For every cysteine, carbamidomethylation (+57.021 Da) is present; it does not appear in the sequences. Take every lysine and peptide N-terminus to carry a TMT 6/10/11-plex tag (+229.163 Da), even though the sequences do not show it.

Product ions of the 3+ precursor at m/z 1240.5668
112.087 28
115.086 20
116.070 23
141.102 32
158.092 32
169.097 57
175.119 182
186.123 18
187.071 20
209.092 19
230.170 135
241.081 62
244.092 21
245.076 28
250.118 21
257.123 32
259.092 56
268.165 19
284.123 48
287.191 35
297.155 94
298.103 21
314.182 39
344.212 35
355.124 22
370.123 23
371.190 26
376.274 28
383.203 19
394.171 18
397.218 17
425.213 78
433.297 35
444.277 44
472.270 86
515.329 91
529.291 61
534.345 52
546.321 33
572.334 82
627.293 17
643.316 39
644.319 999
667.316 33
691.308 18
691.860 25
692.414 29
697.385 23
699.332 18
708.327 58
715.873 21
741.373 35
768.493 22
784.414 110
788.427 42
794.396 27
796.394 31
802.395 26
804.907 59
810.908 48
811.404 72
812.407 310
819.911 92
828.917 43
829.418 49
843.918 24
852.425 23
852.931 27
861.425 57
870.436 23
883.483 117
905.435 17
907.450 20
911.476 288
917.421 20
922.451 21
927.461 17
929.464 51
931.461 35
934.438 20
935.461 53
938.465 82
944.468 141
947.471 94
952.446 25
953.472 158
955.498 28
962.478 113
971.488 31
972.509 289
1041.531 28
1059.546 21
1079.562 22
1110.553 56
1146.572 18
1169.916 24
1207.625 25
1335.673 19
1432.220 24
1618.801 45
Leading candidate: GGQGDPAVPAQQPADPS[Phospho]T[Phospho]PERQSSPSGSEQLVR
Confidence in the match: 0.95
Intensity explained: 62%
Backbone bonds with an ion: 20 of 32
Protein match: Zinc finger protein 185 (ZNF185, O15231)
Organism: Homo sapiens
Measured neutral mass: 3718.679 Da
Stretches of unproven order: P9-A10, P13-D15, P16-T18, P19-E20, R21-Q22, P25-S26, G27-E29, Q30-V32
Peak identities: imm R-NH3 = 112.087, internal-PA-CO = 141.102, y1-NH3 = 158.092, internal-PA = 169.097, y1 = 175.119, internal-AD = 187.071, tag ion = 230.170, internal-QQ = 257.123, internal-PAV = 268.165, internal-DPA = 284.123, b1 = 287.191, internal-PAQ = 297.155, b2 = 344.212, internal-EQL = 371.190, internal-PER = 383.203, internal-PAQQ = 425.213, a3 = 444.277, b3 = 472.270, y4 = 515.329, b4 = 529.291, b5-NH3 = 627.293, b5 = 644.319, y13++ = 715.873, b6 = 741.373, a7 = 784.414, y7 = 788.427, b7-H2O = 794.396, b7 = 812.407, y15-H2O++ = 819.911, y15++ = 828.917, y15++ isotope = 829.418, y16-H3PO4++ = 870.436, a8 = 883.483, b8 = 911.476, y9 = 972.509, y10-H2O = 1041.531, y10 = 1059.546, b10 = 1079.562, y11 = 1146.572, b11 = 1207.625, b12 = 1335.673, b15 = 1618.801

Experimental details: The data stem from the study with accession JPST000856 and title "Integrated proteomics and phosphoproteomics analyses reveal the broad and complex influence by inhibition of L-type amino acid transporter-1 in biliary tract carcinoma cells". Sample from Homo sapiens. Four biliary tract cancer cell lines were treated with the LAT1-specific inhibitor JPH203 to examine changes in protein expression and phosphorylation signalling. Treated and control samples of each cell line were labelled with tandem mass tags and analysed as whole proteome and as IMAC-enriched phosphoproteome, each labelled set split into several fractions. enzyme=trypsin. The spectra were recorded on Q Exactive.